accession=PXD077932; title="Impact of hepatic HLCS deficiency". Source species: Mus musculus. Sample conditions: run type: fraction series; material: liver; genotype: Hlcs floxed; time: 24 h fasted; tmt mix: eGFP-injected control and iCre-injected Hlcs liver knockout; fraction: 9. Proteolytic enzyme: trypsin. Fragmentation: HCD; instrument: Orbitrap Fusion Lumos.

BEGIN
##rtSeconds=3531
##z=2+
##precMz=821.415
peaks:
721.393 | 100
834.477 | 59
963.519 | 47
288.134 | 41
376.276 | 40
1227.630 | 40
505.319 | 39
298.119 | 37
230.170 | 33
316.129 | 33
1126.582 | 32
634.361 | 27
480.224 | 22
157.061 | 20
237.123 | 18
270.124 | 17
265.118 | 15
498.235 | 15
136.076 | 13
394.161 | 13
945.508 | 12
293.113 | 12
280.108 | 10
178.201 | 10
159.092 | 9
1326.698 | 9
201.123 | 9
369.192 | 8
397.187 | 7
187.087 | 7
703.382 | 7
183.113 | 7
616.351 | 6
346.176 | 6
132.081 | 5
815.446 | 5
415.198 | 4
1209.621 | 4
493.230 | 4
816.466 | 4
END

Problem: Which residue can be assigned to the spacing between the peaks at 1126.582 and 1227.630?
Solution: The observed gap, 101.048, agrees with the residue mass of threonine (T), 101.048.

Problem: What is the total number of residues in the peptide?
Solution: It contains 11 residues.

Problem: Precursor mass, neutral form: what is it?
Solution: 1640.815 Da, which is the difference m/z − 1.00728 multiplied by 2.

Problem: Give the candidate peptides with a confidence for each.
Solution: EWVTYEISEEK(tmt) - confident

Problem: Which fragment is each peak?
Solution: 376.276 [y1] | 505.319 [y2] | 634.361 [y3] | 721.393 [y4] | 834.477 [y5] | 963.519 [y6] | 1126.582 [y7] | 1227.630 [y8] | 1326.698 [y9] | 316.129 [b2] | 415.198 [b3] | 616.351 [y3-H2O] | 703.382 [y4-H2O] | 816.466 [y5-H2O] | 945.508 [y6-H2O] | 1209.621 [y8-H2O] | 298.119 [b2-H2O] | 397.187 [b3-H2O] | 498.235 [b4-H2O] | 288.134 [a2] | 183.113 [int. VT-H2O] | 201.123 [int. VT] | 237.123 [int. TY-CO] | 265.118 [int. TY] | 293.113 [int. YE] | 394.161 [int. TYE] | 493.230 [int. VTYE] | 136.076 [immonium Y] | 159.092 [immonium W] | 230.170 [intact tag]

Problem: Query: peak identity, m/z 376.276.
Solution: The ion y1 accounts for m/z 376.276: the last residue (K), charge 1+.

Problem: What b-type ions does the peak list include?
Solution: b2 and b3.